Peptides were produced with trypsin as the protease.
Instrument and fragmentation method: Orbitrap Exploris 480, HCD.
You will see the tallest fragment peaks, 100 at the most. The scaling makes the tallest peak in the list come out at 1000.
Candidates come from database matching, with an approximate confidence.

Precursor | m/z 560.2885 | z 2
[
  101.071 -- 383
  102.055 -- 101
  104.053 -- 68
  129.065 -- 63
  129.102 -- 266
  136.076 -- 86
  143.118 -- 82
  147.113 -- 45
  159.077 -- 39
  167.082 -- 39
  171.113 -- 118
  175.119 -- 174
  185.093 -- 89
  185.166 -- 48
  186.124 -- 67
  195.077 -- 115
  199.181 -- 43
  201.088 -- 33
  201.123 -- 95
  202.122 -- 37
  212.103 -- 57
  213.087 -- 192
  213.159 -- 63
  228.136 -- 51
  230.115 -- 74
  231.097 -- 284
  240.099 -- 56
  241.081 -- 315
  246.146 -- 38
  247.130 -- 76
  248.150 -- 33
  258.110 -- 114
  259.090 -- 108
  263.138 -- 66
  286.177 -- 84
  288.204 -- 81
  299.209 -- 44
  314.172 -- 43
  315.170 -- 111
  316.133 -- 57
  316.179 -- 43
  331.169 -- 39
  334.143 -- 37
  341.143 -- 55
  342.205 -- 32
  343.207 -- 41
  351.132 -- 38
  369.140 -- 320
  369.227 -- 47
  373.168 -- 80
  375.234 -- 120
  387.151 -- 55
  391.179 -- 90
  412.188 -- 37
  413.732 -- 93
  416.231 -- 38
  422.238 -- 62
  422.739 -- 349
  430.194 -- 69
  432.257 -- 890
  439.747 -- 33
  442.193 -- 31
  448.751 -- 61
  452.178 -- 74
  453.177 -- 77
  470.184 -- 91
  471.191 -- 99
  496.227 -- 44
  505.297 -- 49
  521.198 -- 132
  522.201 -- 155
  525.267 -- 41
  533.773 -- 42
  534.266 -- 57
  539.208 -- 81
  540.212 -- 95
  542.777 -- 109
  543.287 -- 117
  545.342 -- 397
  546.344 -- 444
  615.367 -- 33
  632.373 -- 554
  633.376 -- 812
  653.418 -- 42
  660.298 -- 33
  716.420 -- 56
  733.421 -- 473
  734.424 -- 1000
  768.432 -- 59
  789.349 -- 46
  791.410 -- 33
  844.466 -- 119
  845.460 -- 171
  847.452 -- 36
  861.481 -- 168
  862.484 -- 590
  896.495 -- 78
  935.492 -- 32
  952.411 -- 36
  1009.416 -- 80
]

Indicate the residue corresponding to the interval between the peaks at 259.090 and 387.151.
The gap equals 128.061 and corresponds to glutamine (Q), which has a residue mass of 128.059.

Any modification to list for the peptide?
No reportable modification.

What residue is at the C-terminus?
Arginine, symbol R.

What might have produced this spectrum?
EEQTSLGSIR
Posterior probability: 0.99

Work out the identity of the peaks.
{"y1+": 175.119, "y2+": 288.204, "y3+": 375.234, "y4+": 432.257, "y5+": 545.342, "y6+": 632.373, "y7+": 733.421, "y8+": 861.481, "b2+": 259.090, "b3+": 387.151, "y8-H2O++": 422.238, "b2-H2O+": 241.081, "b3-H2O+": 369.140, "b4-H2O+": 470.184, "a1+": 102.055, "a2+": 231.097, "immonium Q": 101.071}

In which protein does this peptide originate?
Asp23/Gls24 family envelope stress response protein (GFC01_07430, A0A6N7IR92, Desulfofundulus thermobenzoicus), residues 11 to 20; the same sequence is also encoded elsewhere (other genes: 1).

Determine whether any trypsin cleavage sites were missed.
No.

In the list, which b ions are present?
b2 and b3.

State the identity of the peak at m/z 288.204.
m/z 288.204 is identified as y2+, representing the last 2 residues (IR), charge 1+.